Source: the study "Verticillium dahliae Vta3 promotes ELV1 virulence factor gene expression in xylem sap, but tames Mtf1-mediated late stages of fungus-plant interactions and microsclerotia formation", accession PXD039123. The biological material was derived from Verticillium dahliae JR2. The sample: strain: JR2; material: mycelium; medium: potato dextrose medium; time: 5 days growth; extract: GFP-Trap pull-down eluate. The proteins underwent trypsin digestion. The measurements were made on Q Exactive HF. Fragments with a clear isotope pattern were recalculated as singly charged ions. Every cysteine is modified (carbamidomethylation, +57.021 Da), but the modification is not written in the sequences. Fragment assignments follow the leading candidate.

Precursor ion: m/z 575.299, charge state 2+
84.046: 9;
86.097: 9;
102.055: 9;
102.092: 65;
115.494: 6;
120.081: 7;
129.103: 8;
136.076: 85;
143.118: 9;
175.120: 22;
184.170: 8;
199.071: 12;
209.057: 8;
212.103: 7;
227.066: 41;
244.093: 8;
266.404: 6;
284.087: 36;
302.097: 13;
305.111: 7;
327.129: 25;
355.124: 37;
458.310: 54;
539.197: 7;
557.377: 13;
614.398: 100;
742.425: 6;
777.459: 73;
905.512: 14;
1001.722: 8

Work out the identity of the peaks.
175.120 y1; 458.310 y4; 557.377 y5; 614.398 y6; 777.459 y7; 905.512 y9; 302.097 b3; 227.066 b2-H2O; 284.087 b3-H2O; 355.124 b4-H2O; 102.055 a1; 244.093 int DGA; 84.046 E-H2O immonium; 86.097 L/I immonium; 136.076 Y immonium

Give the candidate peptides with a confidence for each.
EDGAYGVGLLR (prob. 99%)

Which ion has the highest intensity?
Assignment for m/z 614.398: y6, i.e. the last 6 residues (GVGLLR), charge 1+.